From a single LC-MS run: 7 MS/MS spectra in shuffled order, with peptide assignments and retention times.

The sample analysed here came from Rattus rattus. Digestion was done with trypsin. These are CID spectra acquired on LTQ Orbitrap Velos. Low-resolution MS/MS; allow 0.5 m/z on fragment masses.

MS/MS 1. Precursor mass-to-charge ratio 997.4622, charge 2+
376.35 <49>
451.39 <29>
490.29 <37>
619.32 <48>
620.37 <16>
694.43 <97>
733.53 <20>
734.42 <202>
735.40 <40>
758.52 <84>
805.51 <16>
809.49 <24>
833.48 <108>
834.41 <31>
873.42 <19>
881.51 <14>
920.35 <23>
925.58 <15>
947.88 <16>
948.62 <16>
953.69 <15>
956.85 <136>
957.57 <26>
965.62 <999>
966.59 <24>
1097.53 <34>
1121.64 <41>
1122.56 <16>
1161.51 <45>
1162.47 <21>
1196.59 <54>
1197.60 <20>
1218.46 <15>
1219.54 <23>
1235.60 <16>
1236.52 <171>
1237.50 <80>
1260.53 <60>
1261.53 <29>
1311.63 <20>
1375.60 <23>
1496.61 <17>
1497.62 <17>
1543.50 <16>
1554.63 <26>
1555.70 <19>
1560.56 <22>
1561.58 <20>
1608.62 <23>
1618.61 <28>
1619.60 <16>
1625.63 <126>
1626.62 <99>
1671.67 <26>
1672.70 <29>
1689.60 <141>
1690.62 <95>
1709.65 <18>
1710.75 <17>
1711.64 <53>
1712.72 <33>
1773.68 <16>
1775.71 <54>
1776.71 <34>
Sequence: (+304.21)-ANEDVC(+57.02)QDC(+57.02)M(+15.99)K(+304.21)
Chance of being right: 0.99
Other possibilities: n/a
Peak annotations:
| m/z | ion |
|---|---|
| 376.35 | b1 |
| 451.39 | y1 |
| 490.29 | b2 |
| 619.32 | b3 |
| 620.37 | b3 13C |
| 734.42 | b4 |
| 735.40 | b4 13C |
| 758.52 | y3 |
| 833.48 | b5 |
| 834.41 | b5 13C |
| 873.42 | y4 |
| 965.62 | a6 |
| 1121.64 | b7 |
| 1122.56 | b7 13C |
| 1161.51 | y6 |
| 1162.47 | y6 13C |
| 1219.54 | b8-NH3 |
| 1236.52 | b8 |
| 1237.50 | b8 13C |
| 1260.53 | y7 |
| 1261.53 | y7 13C |
| 1375.60 | y8 |
| 1618.61 | y10 |
| 1619.60 | y10 13C |
Retention time: 14.3 min

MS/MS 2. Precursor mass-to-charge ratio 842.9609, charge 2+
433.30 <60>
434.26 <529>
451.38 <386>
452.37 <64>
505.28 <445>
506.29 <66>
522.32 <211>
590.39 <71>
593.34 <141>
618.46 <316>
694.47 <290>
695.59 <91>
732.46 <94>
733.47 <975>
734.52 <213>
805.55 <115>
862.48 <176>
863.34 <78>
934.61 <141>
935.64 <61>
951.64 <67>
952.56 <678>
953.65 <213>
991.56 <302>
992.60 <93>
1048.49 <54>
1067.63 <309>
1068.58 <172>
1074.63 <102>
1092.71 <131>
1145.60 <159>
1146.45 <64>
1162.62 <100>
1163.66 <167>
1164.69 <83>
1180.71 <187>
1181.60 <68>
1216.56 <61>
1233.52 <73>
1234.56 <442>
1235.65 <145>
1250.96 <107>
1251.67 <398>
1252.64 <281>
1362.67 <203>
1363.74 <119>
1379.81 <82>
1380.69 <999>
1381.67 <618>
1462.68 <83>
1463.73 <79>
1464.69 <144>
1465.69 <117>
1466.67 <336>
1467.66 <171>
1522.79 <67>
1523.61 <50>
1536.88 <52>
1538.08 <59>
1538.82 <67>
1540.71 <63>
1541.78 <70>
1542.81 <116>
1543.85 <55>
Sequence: (+304.21)-EALDEETAAK(+304.21)
Chance of being right: 0.99
Other possibilities: n/a
Peak annotations:
| m/z | ion |
|---|---|
| 433.30 | y1-H2O |
| 434.26 | b1 |
| 451.38 | y1 |
| 452.37 | y1 13C |
| 505.28 | b2 |
| 506.29 | b2 13C |
| 522.32 | y2 |
| 590.39 | a3 |
| 593.34 | y3 |
| 618.46 | b3 |
| 694.47 | y4 |
| 695.59 | y4 13C |
| 733.47 | b4 |
| 734.52 | b4 13C |
| 805.55 | y5-H2O |
| 862.48 | b5 |
| 863.34 | b5 13C |
| 934.61 | y6-H2O |
| 952.56 | y6 |
| 953.65 | y6 13C |
| 991.56 | b6 |
| 992.60 | b6 13C |
| 1067.63 | y7 |
| 1068.58 | y7 13C |
| 1074.63 | b7-H2O |
| 1092.71 | b7 |
| 1145.60 | b8-H2O |
| 1146.45 | b8-H2O 13C |
| 1162.62 | y8-H2O |
| 1163.66 | b8 |
| 1164.69 | b8 13C |
| 1180.71 | y8 |
| 1181.60 | y8 13C |
| 1216.56 | b9-H2O |
| 1234.56 | b9 |
| 1235.65 | b9 13C |
| 1251.67 | y9 |
| 1252.64 | y9 13C |
Retention time: 36.0 min

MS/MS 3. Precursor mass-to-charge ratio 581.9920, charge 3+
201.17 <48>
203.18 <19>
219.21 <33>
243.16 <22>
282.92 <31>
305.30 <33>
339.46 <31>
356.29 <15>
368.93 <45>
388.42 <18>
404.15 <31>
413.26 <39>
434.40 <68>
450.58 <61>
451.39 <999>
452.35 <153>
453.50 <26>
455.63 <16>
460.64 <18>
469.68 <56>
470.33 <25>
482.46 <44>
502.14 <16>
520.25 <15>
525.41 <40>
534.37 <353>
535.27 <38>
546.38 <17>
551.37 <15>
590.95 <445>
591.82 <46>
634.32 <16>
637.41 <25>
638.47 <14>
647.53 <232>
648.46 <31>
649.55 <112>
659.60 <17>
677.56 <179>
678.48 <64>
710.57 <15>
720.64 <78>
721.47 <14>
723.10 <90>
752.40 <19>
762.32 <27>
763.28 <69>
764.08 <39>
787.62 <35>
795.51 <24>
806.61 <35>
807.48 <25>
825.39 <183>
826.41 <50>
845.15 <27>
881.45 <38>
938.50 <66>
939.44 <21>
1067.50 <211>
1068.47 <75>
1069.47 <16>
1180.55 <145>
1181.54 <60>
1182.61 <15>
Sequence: (+304.21)-EEDM(+15.99)LELLK(+304.21)
Chance of being right: 0.99
Other possibilities: n/a
Peak annotations:
| m/z | ion |
|---|---|
| 282.92 | y2^2+ |
| 339.46 | y3^2+ |
| 413.26 | b4^2+ |
| 451.39 | y1 |
| 452.35 | y1 13C |
| 469.68 | b5^2+ |
| 590.95 | b7^2+ |
| 647.53 | b8^2+ |
| 677.56 | y3 |
| 806.61 | y4 |
| 825.39 | b4 |
| 826.41 | b4 13C |
| 938.50 | b5 |
| 939.44 | b5 13C |
| 1067.50 | b6 |
| 1068.47 | b6 13C |
| 1180.55 | b7 |
| 1181.54 | b7 13C |
Retention time: 61.3 min

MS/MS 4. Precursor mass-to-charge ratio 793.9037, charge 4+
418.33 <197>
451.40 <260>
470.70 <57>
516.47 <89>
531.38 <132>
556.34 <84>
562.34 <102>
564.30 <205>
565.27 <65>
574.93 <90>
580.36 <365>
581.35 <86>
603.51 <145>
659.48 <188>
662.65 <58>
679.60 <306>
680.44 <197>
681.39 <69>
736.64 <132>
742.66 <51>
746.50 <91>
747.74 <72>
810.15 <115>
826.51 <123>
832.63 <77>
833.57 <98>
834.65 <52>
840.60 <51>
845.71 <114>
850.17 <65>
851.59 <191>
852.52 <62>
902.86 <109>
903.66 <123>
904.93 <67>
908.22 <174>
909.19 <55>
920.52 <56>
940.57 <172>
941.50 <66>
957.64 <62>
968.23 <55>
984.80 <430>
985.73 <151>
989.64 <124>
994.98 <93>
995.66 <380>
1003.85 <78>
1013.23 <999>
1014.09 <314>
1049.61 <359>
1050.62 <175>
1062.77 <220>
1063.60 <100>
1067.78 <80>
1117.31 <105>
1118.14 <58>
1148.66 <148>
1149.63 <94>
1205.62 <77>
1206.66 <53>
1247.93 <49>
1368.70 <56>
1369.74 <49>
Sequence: (+304.21)-ILQSSSEVGYDAM(+15.99)LGDFVNM(+15.99)VEK(+304.21)
Chance of being right: 0.99
Other possibilities: n/a
Peak annotations:
| m/z | ion |
|---|---|
| 418.33 | b1 |
| 451.40 | y1 |
| 470.70 | y5^2+ |
| 531.38 | b2 |
| 562.34 | y2-H2O |
| 574.93 | b8^2+ |
| 580.36 | y2 |
| 581.35 | y2 13C |
| 603.51 | b9^2+ |
| 659.48 | b3 |
| 679.60 | y3 |
| 736.64 | y10^2+ |
| 742.66 | b11^2+ |
| 746.50 | b4 |
| 810.15 | y11^2+ |
| 826.51 | y4 |
| 833.57 | b5 |
| 834.65 | b5 13C |
| 845.71 | y12^2+ |
| 851.59 | b13^2+ |
| 902.86 | y13^2+ |
| 908.22 | b14^2+ |
| 920.52 | b6 |
| 940.57 | y5 |
| 941.50 | y5 13C |
| 984.80 | y14^2+ |
| 1013.23 | y15^2+ |
| 1049.61 | b7 |
| 1050.62 | b7 13C |
| 1062.77 | y16^2+ |
| 1067.78 | b17^2+ |
| 1117.31 | b18^2+ |
| 1148.66 | b8 |
| 1149.63 | b8 13C |
| 1368.70 | b10 |
| 1369.74 | b10 13C |
Retention time: 78.4 min

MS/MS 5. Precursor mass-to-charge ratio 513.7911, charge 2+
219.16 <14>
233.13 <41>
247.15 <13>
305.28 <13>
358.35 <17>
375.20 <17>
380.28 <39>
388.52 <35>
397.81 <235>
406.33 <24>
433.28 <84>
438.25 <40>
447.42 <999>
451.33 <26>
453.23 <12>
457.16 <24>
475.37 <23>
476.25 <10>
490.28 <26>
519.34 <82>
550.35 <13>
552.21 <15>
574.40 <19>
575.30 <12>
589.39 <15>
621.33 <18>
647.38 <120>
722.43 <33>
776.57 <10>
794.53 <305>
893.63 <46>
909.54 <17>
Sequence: (+304.21)-GIVGYDV
Chance of being right: 0.95
Other possibilities: n/a
Peak annotations:
| m/z | ion |
|---|---|
| 233.13 | y2 |
| 447.42 | a2 |
| 475.37 | b2 |
| 647.38 | y6-H2O |
| 794.53 | b5 |
| 909.54 | b6 |
Retention time: 59.7 min

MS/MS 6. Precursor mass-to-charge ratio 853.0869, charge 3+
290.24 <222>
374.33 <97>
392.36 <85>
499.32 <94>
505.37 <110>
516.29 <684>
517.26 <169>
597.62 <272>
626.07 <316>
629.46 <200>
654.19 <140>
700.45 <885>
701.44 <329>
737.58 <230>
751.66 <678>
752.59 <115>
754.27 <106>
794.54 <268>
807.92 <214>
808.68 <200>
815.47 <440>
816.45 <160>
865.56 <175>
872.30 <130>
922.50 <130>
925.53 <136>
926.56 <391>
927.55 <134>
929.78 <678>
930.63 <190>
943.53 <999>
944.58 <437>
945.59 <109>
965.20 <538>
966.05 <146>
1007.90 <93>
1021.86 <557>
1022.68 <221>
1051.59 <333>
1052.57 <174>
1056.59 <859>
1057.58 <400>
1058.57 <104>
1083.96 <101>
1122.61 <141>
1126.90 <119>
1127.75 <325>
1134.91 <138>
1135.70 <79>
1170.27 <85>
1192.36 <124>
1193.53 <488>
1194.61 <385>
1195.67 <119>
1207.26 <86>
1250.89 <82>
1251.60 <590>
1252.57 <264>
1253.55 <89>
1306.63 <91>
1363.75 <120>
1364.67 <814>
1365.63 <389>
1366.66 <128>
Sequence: (+304.21)-SIC(+57.02)EAGEAELHIQDALPEDR
Chance of being right: 0.99
Other possibilities: n/a
Peak annotations:
| m/z | ion |
|---|---|
| 290.24 | y2 |
| 392.36 | b1 |
| 499.32 | y4-NH3 |
| 505.37 | b2 |
| 516.29 | y4 |
| 517.26 | y4 13C |
| 597.62 | y10^2+ |
| 629.46 | y5 |
| 654.19 | y11^2+ |
| 700.45 | y6 |
| 701.44 | y6 13C |
| 751.66 | b11^2+ |
| 754.27 | y13^2+ |
| 794.54 | b4 |
| 807.92 | b12^2+ |
| 815.47 | y7 |
| 816.45 | y7 13C |
| 865.56 | b5 |
| 872.30 | b13^2+ |
| 922.50 | b6 |
| 925.53 | y8-H2O |
| 929.78 | b14^2+ |
| 943.53 | y8 |
| 944.58 | y8 13C |
| 965.20 | b15^2+ |
| 1021.86 | b16^2+ |
| 1051.59 | b7 |
| 1052.57 | b7 13C |
| 1056.59 | y9 |
| 1057.58 | y9 13C |
| 1083.96 | y19^2+ |
| 1122.61 | b8 |
| 1134.91 | b18^2+ |
| 1192.36 | b19^2+ |
| 1193.53 | y10 |
| 1194.61 | y10 13C |
| 1251.60 | b9 |
| 1252.57 | b9 13C |
| 1306.63 | y11 |
| 1364.67 | b10 |
| 1365.63 | b10 13C |
Retention time: 65.8 min

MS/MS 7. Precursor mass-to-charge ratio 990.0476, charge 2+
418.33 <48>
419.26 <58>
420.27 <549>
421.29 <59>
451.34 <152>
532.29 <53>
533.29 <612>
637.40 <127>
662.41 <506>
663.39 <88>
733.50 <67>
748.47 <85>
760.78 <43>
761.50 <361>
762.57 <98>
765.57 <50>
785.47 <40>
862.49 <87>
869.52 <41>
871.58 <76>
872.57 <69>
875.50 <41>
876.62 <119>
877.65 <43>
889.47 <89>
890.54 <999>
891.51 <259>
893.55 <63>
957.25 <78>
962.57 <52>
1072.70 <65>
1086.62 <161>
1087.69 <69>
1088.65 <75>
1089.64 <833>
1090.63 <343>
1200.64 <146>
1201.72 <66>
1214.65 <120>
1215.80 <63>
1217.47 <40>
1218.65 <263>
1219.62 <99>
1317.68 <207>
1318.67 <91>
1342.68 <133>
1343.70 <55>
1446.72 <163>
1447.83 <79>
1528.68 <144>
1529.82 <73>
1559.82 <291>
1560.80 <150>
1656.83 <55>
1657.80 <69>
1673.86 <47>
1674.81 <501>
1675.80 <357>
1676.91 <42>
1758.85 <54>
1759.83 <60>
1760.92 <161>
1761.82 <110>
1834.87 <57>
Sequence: (+304.21)-DIEVEPVQQGEK(+304.21)
Chance of being right: 0.99
Other possibilities: n/a
Peak annotations:
| m/z | ion |
|---|---|
| 420.27 | b1 |
| 421.29 | b1 13C |
| 451.34 | y1 |
| 533.29 | b2 |
| 637.40 | y3 |
| 662.41 | b3 |
| 663.39 | b3 13C |
| 733.50 | a4 |
| 748.47 | y4-NH3 |
| 761.50 | b4 |
| 762.57 | b4 13C |
| 765.57 | y4 |
| 862.49 | a5 |
| 875.50 | y5-H2O |
| 890.54 | b5 |
| 891.51 | b5 13C |
| 893.55 | y5 |
| 1072.70 | y7-NH3 |
| 1086.62 | b7 |
| 1087.69 | b7 13C |
| 1089.64 | y7 |
| 1090.63 | y7 13C |
| 1200.64 | y8-H2O |
| 1214.65 | b8 |
| 1215.80 | b8 13C |
| 1218.65 | y8 |
| 1219.62 | y8 13C |
| 1317.68 | y9 |
| 1318.67 | y9 13C |
| 1342.68 | b9 |
| 1343.70 | b9 13C |
| 1446.72 | y10 |
| 1447.83 | y10 13C |
| 1528.68 | b11 |
| 1529.82 | b11 13C |
| 1559.82 | y11 |
| 1560.80 | y11 13C |
Retention time: 47.1 min